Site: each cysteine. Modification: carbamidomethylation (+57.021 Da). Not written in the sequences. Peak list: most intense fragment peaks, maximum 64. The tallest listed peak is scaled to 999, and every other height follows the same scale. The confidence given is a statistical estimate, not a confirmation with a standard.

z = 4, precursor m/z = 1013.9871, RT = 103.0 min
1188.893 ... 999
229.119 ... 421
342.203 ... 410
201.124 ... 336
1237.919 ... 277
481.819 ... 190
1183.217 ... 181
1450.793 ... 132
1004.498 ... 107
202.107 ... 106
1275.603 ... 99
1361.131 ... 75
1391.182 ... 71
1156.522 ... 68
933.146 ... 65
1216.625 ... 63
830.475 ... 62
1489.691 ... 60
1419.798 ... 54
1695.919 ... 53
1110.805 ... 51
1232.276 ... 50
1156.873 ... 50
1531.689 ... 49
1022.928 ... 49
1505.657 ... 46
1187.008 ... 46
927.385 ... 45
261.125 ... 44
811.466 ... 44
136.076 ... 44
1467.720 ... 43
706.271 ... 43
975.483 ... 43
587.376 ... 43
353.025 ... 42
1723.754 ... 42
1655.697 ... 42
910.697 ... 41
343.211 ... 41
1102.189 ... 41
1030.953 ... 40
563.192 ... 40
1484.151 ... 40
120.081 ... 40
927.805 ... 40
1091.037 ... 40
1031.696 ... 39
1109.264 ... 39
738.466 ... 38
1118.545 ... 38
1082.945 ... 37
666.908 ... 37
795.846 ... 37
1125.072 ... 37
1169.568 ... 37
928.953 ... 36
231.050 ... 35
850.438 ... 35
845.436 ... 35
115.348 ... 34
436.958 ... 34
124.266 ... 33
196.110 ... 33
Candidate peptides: {"DILFPYIEENVKEYLQTHWEEEECQQDVSLLR": 0.90}
Modified residues: only the fixed ones | Elemental formula: C181H270N44O60S | Calculated mass: 4051.9150 Da | Share of listed intensity explained: 49% | Bonds covered: 5 of 31 | Neutral mass: 4051.919 Da | Order not shown by the fragments: D1-I2, P5-Y6, I7-Q25, Q26-R32
What each peak is: 1188.893 y28^3+, 229.119 b2, 342.203 b3, 201.124 a2, 1237.919 y29^3+, 1275.603 y30^3+, 830.475 y7, 261.125 PY internal, 136.076 Imm-Y, 1102.189 y26^3+, 120.081 Imm-F

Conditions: Sample species: Homo sapiens. Digested with trypsin. Peptide fragmentation: HCD.